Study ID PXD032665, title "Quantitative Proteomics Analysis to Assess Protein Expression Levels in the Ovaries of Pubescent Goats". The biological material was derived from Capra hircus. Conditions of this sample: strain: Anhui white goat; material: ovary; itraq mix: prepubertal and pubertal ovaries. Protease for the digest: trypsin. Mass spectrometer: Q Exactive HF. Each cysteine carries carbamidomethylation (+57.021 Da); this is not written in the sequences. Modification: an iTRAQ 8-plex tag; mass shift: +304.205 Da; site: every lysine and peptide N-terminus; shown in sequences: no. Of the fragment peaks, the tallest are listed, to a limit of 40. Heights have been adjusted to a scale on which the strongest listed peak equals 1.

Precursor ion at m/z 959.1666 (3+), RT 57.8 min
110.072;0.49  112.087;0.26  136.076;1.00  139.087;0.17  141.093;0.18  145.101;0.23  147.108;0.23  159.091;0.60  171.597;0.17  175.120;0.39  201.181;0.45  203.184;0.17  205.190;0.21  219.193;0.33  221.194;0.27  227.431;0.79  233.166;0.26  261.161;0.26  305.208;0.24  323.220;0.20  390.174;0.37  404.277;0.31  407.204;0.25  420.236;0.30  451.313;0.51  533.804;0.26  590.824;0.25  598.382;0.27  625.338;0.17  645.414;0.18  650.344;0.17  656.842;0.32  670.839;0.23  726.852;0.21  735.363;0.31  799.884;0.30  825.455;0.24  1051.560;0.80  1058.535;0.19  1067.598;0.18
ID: RVFIMDNCEELIPEYLNFIR
Match confidence: 90%
Mods: only the fixed ones
Formula: C123[13C]7H203N32[15N]O36S2
Error: +2.2 ppm
Explained intensity: 33%
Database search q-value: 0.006
Annotation: 175.120 [y1] | 825.455 [y6] | 1051.560 [y8] | 533.804 [b6^2] | 590.824 [b7^2] | 670.839 [b8^2] | 735.363 [b9^2] | 799.884 [b10^2] | 726.852 [b9-17^2] | 112.087 [Imm-R-17] | 136.076 [Imm-Y]